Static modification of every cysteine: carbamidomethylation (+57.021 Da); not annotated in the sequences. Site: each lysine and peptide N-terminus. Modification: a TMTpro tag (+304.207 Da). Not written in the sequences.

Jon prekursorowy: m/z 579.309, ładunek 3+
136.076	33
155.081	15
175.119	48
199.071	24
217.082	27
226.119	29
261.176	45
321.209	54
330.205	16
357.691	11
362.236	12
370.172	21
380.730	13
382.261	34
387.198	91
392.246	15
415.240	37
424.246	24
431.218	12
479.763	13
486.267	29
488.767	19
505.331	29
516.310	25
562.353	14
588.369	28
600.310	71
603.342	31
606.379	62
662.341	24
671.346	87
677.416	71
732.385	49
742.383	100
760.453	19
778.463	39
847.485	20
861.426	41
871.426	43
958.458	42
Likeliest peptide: SLTATSEAANVPDR
Match probability: 99%
Other contenders: nothing close
Modified residues: only the fixed ones | Chemical formula: C66[13C]7H123N19[15N]2O27 | Theoretical neutral mass: 1734.9073 Da | Explained intensity: 61% | Bond coverage: 12 of 13 | Source protein: Oxidation resistance protein 1 (Oxr1, Q4KMM3) | Protein positions: 380-393 | Specificity: one end was not made by the enzyme | Residues the ladder does not order: P12-D13
Explained peaks:
m/z 175.119: y(1) +R
m/z 387.198: y(3) +PD
m/z 486.267: y(4) +V
m/z 600.310: y(5) +N
m/z 671.346: y(6) +A
m/z 742.383: y(7) +A
m/z 871.426: y(8) +E
m/z 958.458: y(9) +S
m/z 392.246: b(1) +S
m/z 505.331: b(2) +L
m/z 606.379: b(3) +T
m/z 677.416: b(4) +A
m/z 778.463: b(5) +T
m/z 370.172: y(3)-17
m/z 588.369: b(3)-18
m/z 760.453: b(5)-18
m/z 847.485: b(6)-18
m/z 199.071: internal-SE-18
m/z 217.082: internal-SE

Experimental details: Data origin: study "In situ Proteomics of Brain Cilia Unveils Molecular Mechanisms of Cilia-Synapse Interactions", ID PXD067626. Taxonomy: Mus musculus. Sample details: extract: streptavidin-enriched biotinylated proteins; fraction: fraction 3. The proteins were cleaved with trypsin. Fragmentation was done with HCD.